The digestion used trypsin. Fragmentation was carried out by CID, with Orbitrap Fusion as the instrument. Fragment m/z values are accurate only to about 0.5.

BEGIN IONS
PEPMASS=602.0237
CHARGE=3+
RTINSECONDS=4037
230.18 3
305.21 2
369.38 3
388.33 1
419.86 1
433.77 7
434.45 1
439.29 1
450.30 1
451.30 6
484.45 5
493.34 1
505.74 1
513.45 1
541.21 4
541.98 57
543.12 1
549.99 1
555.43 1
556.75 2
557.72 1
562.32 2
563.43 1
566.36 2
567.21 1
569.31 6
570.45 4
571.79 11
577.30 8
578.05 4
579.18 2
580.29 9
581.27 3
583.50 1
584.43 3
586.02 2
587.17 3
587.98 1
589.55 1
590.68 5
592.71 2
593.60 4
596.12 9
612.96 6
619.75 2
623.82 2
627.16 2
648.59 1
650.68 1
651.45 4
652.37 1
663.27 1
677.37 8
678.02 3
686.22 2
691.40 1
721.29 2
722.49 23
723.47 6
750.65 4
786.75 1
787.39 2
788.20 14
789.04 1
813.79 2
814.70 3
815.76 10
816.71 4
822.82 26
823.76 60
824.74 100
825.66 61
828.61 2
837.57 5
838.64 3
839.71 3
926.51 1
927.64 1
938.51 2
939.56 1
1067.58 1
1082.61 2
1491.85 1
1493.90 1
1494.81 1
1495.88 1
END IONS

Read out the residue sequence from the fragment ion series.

The neutral mass calculated from the precursor m/z 602.0237 and charge 3+ is 1803.049 Da.

y ions read from the C-terminal end; the starting point is water plus a proton (19.018):
y1 451.30: +432.28 = K(+304.21)
y2 580.29: +128.99 = E
y3 651.45: +71.16 = A
y4 722.49: +71.04 = A
y5 837.57: +115.08 = D
End of the y ladder to MH+: 966.49 = a gap (residues unknown)

That gives [966.49 Da]DAAEK[TMTpro]; these steps do not settle the rest.

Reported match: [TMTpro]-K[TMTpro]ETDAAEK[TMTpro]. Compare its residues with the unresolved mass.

The gap of 966.49 is [TMTpro]-K[TMTpro]ET, calculated 966.600.
The whole peptide comes to 1803.056 Da, against 1803.049 measured.

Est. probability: 99%
Fragment annotation:
369.38  b1(2+)
433.77  b2(2+)
451.30  y1
484.45  b3(2+)
541.98  b4(2+)
577.30  b5(2+)
580.29  y2
581.27  y2 M+1
596.12  prec-H2O(3+)
612.96  b6(2+)
651.45  y3
652.37  y3 M+1
677.37  b7(2+)
722.49  y4
723.47  y4 M+1
837.57  y5
1082.61  b4